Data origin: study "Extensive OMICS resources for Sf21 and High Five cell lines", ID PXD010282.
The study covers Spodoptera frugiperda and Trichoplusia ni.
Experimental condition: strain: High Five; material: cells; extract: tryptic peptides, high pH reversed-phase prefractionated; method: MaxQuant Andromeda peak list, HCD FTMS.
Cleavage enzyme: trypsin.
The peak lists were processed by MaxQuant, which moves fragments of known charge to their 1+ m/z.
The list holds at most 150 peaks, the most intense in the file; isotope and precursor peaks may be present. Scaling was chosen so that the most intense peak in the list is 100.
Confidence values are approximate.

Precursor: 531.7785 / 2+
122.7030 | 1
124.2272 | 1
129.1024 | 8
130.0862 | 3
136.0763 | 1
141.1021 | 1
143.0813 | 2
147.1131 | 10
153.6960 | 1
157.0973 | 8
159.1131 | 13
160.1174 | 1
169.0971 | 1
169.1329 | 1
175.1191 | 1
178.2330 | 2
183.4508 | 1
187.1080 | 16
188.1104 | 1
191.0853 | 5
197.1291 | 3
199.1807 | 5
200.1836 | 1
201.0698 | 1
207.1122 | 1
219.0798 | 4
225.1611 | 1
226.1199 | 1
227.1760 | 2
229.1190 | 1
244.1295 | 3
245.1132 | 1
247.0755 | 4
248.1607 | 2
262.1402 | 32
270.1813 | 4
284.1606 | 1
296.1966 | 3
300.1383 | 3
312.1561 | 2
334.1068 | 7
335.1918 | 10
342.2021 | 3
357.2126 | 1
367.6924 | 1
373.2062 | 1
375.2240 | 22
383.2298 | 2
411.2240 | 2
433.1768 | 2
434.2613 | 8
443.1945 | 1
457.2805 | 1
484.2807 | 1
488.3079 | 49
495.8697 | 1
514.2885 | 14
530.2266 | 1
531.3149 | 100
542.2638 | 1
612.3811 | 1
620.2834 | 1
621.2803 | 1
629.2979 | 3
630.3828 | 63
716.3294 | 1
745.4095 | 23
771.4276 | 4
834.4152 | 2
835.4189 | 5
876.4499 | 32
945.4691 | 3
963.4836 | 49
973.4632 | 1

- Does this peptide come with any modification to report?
  No modifications to list.

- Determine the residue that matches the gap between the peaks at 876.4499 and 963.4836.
  Between the peaks lies a gap of 87.0337, matching serine (S), for which the residue mass is 87.0320.

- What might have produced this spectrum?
  VSMDPVVSTK
Assignment confidence: confident, 99%

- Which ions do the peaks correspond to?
  y1 at 147.1131, y2 at 248.1607, y3 at 335.1918, y4 at 434.2613, y6 at 630.3828, y7 at 745.4095, y7++ at 373.2062, y8 at 876.4499, y9 at 963.4836, b2 at 187.1080, b4 at 433.1768, b6 at 629.2979, y1-H2O at 129.1024, y1-NH3 at 130.0862, y9-H2O at 945.4691, b2-H2O at 169.0971, b3-H2O at 300.1383, a2 at 159.1131, int(PV-CO) at 169.1329, int(SM-CO) at 191.0853, int(PV) at 197.1291, int(SM-H2O) at 201.0698, int(SM) at 219.0798, int(MD) at 247.0755, int(PVV) at 296.1966, int(DPV) at 312.1561, int(SMD) at 334.1068, int(PVVS) at 383.2298, int(DPVV) at 411.2240, int(MDPV) at 443.1945, int(PVVST) at 484.2807, a2 isotope at 160.1174, b2 isotope at 188.1104

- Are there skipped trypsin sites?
  None.

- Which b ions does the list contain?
  b2, b4 and b6.